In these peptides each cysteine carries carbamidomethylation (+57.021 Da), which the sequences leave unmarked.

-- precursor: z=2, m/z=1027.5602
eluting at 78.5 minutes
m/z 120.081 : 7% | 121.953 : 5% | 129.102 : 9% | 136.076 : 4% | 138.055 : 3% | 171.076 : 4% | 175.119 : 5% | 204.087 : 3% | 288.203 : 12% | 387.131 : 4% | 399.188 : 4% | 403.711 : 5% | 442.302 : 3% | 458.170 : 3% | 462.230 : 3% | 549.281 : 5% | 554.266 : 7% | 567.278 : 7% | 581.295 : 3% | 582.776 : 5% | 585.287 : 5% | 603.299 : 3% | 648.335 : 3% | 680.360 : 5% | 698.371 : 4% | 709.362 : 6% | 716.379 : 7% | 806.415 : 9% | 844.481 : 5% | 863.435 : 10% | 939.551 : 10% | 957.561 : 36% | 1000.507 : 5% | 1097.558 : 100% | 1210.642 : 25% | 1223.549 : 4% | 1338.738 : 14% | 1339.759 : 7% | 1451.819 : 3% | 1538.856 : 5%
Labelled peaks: 175.119: y1; 442.302: internal LSLK; 462.230: y4; 549.281: y10^2; 585.287: b6-18; 603.299: b6; 698.371: b7-18; 716.379: b7; 844.481: b8; 939.551: b9-18; 957.561: b9; 1000.507: y9; 1097.558: y10; 1210.642: y11; 1338.738: y12; 1451.819: y13; 1538.856: y14
Candidate sequences: {"VSESLSLKLPPNVVEESAR": 0.90}
Calculated monoisotopic mass: 2053.1055 Da
Intensity explained: 65%
Bond coverage: 8 of 18
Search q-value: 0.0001
From protein: Alpha-2-macroglobulin (A2M, Q7SIH1)
Residues: 964-982
Protein's organism: Bos taurus
Observed mass: 2053.106 Da

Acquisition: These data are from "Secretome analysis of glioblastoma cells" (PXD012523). Material from Homo sapiens was analysed. Sample details: strain: LN308 glioblastoma cell line; material: conditioned medium (secretome); medium: serum-free DMEM; extract: ethanol-precipitated proteins, tryptic digest. Protein cleavage by trypsin. MS instrument: Q Exactive | fragmentation: HCD.